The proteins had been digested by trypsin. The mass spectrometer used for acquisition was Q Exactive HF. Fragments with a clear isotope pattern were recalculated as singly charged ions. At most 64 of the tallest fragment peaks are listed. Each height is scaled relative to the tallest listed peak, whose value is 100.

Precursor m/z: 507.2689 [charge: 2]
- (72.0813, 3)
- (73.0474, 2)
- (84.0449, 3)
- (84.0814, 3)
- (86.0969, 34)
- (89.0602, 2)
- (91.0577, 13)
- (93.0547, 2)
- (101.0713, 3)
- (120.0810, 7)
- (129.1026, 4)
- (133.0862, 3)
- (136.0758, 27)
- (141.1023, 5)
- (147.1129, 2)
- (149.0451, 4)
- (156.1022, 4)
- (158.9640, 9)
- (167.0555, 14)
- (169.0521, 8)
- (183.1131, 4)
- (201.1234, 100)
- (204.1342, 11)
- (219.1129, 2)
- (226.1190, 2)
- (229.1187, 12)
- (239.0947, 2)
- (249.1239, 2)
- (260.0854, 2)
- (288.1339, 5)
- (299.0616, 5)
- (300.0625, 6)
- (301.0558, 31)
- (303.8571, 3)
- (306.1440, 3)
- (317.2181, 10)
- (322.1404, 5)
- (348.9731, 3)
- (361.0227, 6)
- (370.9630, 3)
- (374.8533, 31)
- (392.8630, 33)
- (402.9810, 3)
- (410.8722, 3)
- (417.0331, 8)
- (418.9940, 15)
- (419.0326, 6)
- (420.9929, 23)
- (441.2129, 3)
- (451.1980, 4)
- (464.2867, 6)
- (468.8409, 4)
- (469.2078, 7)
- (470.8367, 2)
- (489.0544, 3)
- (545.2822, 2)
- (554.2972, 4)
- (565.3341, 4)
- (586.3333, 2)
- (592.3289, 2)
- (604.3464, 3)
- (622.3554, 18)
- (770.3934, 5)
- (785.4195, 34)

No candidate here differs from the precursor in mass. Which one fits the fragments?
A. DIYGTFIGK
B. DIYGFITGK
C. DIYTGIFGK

(A)
How many b and y ions match? 8 for A, 6 for B and 6 for C.

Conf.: 99%
Fragment assignments: y1 at 147.1129, y2 at 204.1342, y3 at 317.2181, y4 at 464.2867, y5 at 565.3341, y6 at 622.3554, y7 at 785.4195, b2 at 229.1187, y1-H2O at 129.1026, y6-H2O at 604.3464, a2 at 201.1234, int(TF) at 249.1239, int(GTF-H2O) at 288.1339, int(GTF) at 306.1440, int(YGT) at 322.1404, int(YGTF) at 469.2078, immonium K-NH3 at 84.0814, immonium L/I at 86.0969, immonium F at 120.0810, immonium Y at 136.0758